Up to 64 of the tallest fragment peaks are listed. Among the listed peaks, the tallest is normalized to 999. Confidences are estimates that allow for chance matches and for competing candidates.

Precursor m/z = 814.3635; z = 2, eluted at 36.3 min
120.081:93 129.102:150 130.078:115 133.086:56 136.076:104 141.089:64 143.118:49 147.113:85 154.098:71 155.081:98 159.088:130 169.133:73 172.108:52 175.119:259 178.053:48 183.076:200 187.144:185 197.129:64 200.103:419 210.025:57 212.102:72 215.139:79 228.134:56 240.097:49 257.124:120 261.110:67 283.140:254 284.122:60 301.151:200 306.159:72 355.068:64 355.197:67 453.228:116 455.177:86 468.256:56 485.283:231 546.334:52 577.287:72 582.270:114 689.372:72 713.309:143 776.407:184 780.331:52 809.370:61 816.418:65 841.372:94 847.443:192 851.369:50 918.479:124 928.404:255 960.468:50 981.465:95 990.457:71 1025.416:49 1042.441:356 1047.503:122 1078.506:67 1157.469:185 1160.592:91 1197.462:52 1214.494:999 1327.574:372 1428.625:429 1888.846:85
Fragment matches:
ion	m/z
y1 +R	175.119
y2 +M	306.159
y3 +F	453.228
y4 +E	582.270
y5 +M	713.309
y6 +Q	841.372
y7 +S	928.404
y8 +N	1042.441
y9 +D	1157.469
y10 +G	1214.494
y11 +L	1327.574
y12 +T	1428.625
b2 +AQ	200.103
b3 +T	301.151
y8-NH3	1025.416
y10-NH3	1197.462
b2-NH3	183.076
b3-H2O	283.140
b3-NH3	284.122
a2	172.108
TL-CO internal	187.144
TL-H2O internal	197.129
TL internal	215.139
immonium F	120.081
Matches:
1. AQTLGDNSQMEFMR	very strong, 99%
Elemental formula: C66H106N20O24S2
Precursor mass error: -0.4 ppm
Share of listed intensity explained: 59%
Bond coverage: 12 of 13

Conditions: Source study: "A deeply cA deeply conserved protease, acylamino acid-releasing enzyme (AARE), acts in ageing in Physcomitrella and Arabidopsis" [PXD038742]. Conditions of this sample: organism: Physcomitrella patens. Digestion: trypsin. MS used: Q Exactive.